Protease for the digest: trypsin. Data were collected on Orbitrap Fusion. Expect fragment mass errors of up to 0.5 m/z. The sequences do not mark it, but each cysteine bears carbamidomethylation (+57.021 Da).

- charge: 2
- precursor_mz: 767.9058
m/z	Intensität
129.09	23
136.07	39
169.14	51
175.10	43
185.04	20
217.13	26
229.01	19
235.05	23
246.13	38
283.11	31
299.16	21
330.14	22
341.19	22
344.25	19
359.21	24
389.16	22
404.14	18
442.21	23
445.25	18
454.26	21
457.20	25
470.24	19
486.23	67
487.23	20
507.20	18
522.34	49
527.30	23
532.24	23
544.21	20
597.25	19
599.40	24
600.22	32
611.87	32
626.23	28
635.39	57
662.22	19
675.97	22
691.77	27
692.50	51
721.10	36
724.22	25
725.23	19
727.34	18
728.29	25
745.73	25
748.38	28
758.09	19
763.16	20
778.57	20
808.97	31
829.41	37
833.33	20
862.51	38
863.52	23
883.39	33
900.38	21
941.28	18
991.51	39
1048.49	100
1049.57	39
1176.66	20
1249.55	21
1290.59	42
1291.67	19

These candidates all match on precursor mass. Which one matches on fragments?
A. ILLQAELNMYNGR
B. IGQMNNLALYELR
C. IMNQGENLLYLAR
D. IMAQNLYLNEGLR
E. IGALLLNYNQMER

C: IMNQGENLLYLAR. Totals of matched b and y ions: 1 for A, 4 for B, 14 for C, 2 for D and 1 for E.

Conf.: very high, 99%
Assigned peaks: 136.07 (imm. Y); 175.10 (y_1); 217.13 (a_2); 246.13 (y_2); 341.19 (b_3-H2O or y_3-H2O); 359.21 (y_3 or b_3); 470.24 (b_4-NH3); 487.23 (b_4); 522.34 (y_4); 527.30 (b_5-NH3); 544.21 (b_5); 635.39 (y_5); 748.38 (y_6); 862.51 (y_7); 863.52 (y_7 isotope); 883.39 (b_8-NH3); 900.38 (b_8); 991.51 (y_8); 1048.49 (y_9); 1049.57 (y_9 isotope); 1176.66 (y_10); 1290.59 (y_11); 1291.67 (y_11 isotope)